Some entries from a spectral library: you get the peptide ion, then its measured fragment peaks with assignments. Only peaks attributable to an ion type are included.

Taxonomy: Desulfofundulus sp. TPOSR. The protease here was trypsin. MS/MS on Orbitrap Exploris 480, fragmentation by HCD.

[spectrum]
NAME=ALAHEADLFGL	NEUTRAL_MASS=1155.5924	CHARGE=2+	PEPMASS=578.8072
m/z,intensity,label
110.072,397,H immonium
120.081,10000,F immonium
132.103,3308,y1
171.114,459,y2-H2O
177.104,366,int. FG-CO
189.124,5635,y2
201.125,894,int. DL-CO
205.099,722,int. FG
229.120,568,int. DL
336.197,578,y3
338.150,402,int. AHE
393.226,947,b4
453.175,337,int. HEAD
522.270,1256,b5
593.311,859,b6
708.335,5767,b7
793.428,1639,a8
803.407,416,b8-H2O
821.421,6548,b8
940.492,365,a9
968.489,1396,b9
1025.513,1246,b10
Chance of being right: 99%

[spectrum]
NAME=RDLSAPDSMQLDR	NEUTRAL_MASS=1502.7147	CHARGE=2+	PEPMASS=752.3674
m/z,intensity,label
101.072,751,Q immonium
175.120,7354,y1
272.137,1909,b2
273.120,817,y2-NH3
386.207,710,y3-NH3
543.293,1067,b5
731.365,674,y6-H2O
743.365,1820,p-H2O++
743.856,10000,p-NH3++
749.366,6803,y6
755.376,5797,b7
961.445,1974,y8
1032.477,794,y9
1101.507,1346,b10
1119.524,721,y10
1214.586,811,b11
1232.594,1833,y11
1312.587,750,b12-NH3
1329.624,4841,b12
1347.633,1492,y12
Chance of being right: 99%

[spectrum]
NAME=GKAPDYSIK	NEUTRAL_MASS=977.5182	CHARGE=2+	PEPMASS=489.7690
m/z,intensity,label
129.103,10000,y1-H2O
130.087,600,y1-NH3
136.077,1592,Y immonium
147.114,1188,y1
169.098,787,b2-NH3
186.125,4553,b2
213.089,452,int. PD
239.151,1845,b3-H2O
240.136,591,b3-NH3
257.162,2370,b3
347.231,557,y3
361.691,803,y6++
376.153,621,int. PDY
447.188,323,int. APDY
461.259,444,y8++
463.187,959,int. PDYS
510.293,1953,y4
625.322,576,y5
704.363,331,y6-H2O
722.375,8775,y6
793.414,7361,y7
Chance of being right: 99%

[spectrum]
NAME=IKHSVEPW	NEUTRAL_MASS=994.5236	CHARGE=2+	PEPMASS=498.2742
m/z,intensity,label
110.072,1086,H immonium
159.093,1202,W immonium
205.098,1689,y1
225.100,406,int. HS
227.104,571,int. EP
242.188,642,b2
302.151,10000,y2
396.227,2264,b7++
453.210,1858,int. HSVE
466.273,489,b4
489.267,1184,p-H2O++
565.347,852,b5
676.384,1711,b6-H2O
694.395,3225,b6
754.350,386,y6
Chance of being right: 98%